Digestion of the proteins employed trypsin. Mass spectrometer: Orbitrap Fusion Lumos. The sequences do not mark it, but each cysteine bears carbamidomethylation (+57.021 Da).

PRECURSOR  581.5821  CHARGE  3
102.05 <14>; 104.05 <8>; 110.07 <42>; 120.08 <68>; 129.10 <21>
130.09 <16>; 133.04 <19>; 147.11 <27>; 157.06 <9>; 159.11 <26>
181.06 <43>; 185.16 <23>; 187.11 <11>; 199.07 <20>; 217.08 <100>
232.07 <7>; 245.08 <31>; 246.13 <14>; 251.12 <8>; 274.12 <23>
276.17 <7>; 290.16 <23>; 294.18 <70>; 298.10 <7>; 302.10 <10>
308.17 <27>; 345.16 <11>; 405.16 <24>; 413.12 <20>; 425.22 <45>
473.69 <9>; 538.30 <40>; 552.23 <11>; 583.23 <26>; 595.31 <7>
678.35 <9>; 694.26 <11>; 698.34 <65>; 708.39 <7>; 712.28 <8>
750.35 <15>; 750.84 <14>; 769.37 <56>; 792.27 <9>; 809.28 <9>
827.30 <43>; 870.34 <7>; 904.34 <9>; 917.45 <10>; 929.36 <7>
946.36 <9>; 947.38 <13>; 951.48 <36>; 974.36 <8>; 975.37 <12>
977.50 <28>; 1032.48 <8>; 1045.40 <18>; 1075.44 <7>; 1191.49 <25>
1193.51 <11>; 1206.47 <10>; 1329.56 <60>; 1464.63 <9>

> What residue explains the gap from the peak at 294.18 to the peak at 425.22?
Subtraction gives 131.04, which matches the residue mass of methionine (M) (131.04).

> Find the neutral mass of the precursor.
Applying (m/z − 1.00728) × 3 yields 1741.724 Da.

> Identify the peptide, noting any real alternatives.
  DEGLHCDFACLMFK (99%)

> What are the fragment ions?
102.05	immonium E
104.05	immonium M
110.07	immonium H
120.08	immonium F
129.10	y1-H2O
130.09	y1-NH3
133.04	immonium C(cam)
147.11	y1
217.08	a2
232.07	AC internal
245.08	b2
246.13	CL-CO internal
274.12	CL internal
276.17	y2-H2O
294.18	y2
298.10	HC internal
302.10	b3
308.17	GLH internal
345.16	ACL internal
405.16	CLM internal
413.12	HCD internal
425.22	y3
538.30	y4
552.23	CLMF internal
694.26	b6-H2O
698.34	y5
712.28	b6
769.37	y6
827.30	b7
946.36	a8
974.36	b8
1045.40	b9
1191.49	y9

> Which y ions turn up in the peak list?
y1, y2, y3, y4, y5, y6 and y9.